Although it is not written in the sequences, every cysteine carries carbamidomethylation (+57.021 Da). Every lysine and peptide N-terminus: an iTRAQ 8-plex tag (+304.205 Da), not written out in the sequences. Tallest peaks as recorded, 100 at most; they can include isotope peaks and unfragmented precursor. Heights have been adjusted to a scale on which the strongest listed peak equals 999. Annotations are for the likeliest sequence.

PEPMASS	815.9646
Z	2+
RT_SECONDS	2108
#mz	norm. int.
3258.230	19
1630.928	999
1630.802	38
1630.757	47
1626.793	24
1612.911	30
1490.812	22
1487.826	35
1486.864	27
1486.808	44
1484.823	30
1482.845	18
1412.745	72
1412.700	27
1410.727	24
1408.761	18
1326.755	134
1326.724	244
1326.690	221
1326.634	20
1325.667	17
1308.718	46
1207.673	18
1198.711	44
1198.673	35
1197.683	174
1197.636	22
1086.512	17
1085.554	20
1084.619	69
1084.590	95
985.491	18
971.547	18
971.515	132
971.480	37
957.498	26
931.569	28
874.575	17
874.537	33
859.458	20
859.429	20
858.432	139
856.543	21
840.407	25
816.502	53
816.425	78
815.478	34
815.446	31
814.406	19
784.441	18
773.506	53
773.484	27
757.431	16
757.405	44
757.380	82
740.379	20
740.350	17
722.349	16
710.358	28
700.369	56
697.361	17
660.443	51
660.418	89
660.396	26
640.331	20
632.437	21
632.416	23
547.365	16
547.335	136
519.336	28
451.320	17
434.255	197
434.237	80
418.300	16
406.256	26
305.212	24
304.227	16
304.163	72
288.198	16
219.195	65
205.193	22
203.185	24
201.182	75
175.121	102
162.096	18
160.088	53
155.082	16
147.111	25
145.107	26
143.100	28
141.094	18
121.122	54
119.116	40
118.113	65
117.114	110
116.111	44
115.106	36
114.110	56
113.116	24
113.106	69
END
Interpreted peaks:
113.106,tag reporter
113.116,tag reporter
114.110,tag reporter
115.106,tag reporter
116.111,tag reporter
117.114,tag reporter
118.113,tag reporter
119.116,tag reporter
121.122,tag reporter
175.121,y1
304.163,y2
305.212,cleaved tag
406.256,a1
434.255,b1
519.336,a2
547.335,b2
632.437,a3
660.418,b3
700.369,y6
740.350,y7-NH3
757.380,y7
773.506,b4
840.407,y8-H2O
856.543,b5-H2O
858.432,y8
859.429,y8 13C
931.569,b6
971.515,y9
1084.590,y10
1197.683,y11
1198.711,b9
1630.928,p
Rank 1: ELLLTGPGLEER
Reliability: very high, 99%
PTMs: only the fixed ones | Chemical formula: C65[13C]7H123N18[15N]O23 | Source protein: Leucine-rich repeat-containing protein 47 (Lrrc47, Q505F5) | Residues: 25-36 | Taxon: Mus musculus | Measured neutral mass: 1629.915 Da

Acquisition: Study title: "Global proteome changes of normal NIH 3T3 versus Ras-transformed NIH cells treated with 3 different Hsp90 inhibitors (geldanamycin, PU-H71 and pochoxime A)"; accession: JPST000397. Source organism: Mus musculus. Experimental condition: material: cultured fibroblast cells; time: 24 h treatment; medium: DMEM with 10% fetal bovine serum; mixed in run: normal NIH-3T3 and Ras-transformed NIH-3T3 cells treated with vehicle (DMSO), geldanamycin, PU-H71 or pochoxime A. The proteins underwent trypsin digestion. Instrument | TripleTOF 5600.